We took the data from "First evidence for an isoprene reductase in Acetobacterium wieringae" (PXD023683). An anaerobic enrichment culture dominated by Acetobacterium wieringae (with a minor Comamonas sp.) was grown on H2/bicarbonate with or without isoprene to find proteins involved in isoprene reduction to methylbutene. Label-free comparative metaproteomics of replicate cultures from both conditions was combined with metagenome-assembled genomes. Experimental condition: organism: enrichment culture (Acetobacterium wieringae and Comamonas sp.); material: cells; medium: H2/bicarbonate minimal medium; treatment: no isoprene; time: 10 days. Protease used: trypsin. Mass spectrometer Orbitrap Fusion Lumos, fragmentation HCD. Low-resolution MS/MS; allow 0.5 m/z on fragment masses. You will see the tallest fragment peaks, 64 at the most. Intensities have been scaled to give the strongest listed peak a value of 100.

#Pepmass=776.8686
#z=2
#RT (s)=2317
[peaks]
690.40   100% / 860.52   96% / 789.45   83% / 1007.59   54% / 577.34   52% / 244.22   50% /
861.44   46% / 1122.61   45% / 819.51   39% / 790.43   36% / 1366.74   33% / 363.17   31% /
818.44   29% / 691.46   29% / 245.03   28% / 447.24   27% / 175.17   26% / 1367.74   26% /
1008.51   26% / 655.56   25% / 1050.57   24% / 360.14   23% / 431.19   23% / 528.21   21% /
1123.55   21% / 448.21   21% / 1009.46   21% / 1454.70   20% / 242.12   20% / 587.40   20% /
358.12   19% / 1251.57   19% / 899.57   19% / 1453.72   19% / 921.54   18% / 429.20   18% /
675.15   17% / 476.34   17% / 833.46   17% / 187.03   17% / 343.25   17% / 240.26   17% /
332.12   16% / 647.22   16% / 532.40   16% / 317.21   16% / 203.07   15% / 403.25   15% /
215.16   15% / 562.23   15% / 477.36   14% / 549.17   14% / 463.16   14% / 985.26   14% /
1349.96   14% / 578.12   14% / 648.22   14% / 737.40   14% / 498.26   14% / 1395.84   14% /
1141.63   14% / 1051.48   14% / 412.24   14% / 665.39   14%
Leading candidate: VSDEDFAVIMEAAR - almost certain, 99%
PTMs: none; Elemental formula: C66H105N17O24S; Theoretical neutral mass: 1551.7239 Da; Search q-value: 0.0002; Stretches of unproven order: M10-E11
What each peak is: y6 (690.40) | y8 (860.52) | y7 (789.45) | y9 (1007.59) | y5 (577.34) | y8 isotope (861.44) | y10 (1122.61) | y7 isotope (790.43) | y12 (1366.74) | y6 isotope (691.46) | y1 (175.17) | y12 isotope (1367.74) | y9 isotope (1008.51) | b4 (431.19) | b5-18 (528.21) | y10 isotope (1123.55) | y13 isotope (1454.70) | y11 (1251.57) | y13 (1453.72) | y4-17 (429.20) | b2 (187.03) | y3 (317.21) | a4 (403.25) | a6 (665.39)